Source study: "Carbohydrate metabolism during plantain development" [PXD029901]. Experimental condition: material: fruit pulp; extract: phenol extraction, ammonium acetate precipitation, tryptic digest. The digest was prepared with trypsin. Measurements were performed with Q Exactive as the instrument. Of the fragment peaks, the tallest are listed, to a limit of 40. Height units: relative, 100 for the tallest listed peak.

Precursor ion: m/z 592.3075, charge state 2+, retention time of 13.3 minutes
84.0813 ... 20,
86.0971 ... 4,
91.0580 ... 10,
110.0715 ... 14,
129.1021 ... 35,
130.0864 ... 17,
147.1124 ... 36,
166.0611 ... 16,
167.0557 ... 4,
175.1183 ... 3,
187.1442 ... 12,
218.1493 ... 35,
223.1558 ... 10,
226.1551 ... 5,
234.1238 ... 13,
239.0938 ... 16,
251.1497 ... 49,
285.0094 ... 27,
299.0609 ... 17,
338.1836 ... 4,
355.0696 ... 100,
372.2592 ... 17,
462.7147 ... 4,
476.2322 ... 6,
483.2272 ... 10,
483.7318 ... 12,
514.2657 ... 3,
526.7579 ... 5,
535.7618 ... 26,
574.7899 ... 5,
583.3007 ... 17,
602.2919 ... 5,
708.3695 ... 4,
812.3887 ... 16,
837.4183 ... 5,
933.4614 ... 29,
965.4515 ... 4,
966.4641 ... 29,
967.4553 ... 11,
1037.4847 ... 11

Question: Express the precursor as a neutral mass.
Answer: The neutral mass is 1182.600 Da, from (m/z − 1.00728) × 2.

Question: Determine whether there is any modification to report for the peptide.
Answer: No modification to report.

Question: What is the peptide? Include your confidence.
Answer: LHSVRDEEAK - 99%

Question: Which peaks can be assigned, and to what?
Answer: y1 147.1124 | y2 218.1493 | y4 476.2322 | y8 933.4614 | y9++ 535.7618 | b2 251.1497 | b3 338.1836 | b6 708.3695 | b7 837.4183 | b8 966.4641 | b8++ 483.7318 | b9 1037.4847 | y1-H2O 129.1021 | y1-NH3 130.0864 | y9-H2O++ 526.7579 | a2 223.1558 | p-H2O++ 583.3007 | immonium K-NH3 84.0813 | immonium L/I 86.0971 | immonium H 110.0715

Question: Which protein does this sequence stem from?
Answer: (wild Malaysian banana) hypothetical protein (GSMUA_203620.1, A0A8D7AIV8, Musa acuminata), residues 137 to 146 (shared; other genes: 5).

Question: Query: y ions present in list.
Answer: y1, y2, y4, y8 and y9.